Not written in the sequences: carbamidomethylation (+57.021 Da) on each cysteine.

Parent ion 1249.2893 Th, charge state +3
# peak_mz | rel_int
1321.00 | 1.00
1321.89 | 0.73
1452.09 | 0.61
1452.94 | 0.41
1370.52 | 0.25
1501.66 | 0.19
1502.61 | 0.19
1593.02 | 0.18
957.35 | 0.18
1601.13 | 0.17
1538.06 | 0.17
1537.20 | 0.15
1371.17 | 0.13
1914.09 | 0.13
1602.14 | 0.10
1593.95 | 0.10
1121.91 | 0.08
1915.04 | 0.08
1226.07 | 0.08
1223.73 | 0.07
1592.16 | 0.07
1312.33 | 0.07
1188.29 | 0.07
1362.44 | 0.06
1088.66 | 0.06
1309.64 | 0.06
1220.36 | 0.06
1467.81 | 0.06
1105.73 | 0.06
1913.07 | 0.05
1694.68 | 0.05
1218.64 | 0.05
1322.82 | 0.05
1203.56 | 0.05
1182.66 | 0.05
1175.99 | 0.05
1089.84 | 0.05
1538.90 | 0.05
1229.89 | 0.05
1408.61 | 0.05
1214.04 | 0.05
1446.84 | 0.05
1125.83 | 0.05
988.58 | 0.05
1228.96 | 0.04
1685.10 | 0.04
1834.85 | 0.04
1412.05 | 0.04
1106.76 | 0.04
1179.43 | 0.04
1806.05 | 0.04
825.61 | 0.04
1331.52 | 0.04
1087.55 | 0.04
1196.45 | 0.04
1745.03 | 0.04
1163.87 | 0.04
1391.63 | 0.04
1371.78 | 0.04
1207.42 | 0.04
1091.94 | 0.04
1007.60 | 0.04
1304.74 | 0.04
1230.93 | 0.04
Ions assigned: none made
Peptide: not identified
Precursor neutral mass: 3744.846 Da

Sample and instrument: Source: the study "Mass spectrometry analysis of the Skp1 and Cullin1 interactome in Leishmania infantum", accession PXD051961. The biological material was derived from Leishmania infantum. Digest: trypsin. MS2 spectra: CID, acquired on LTQ Orbitrap Velos. Fragment m/z values are accurate only to about 0.5.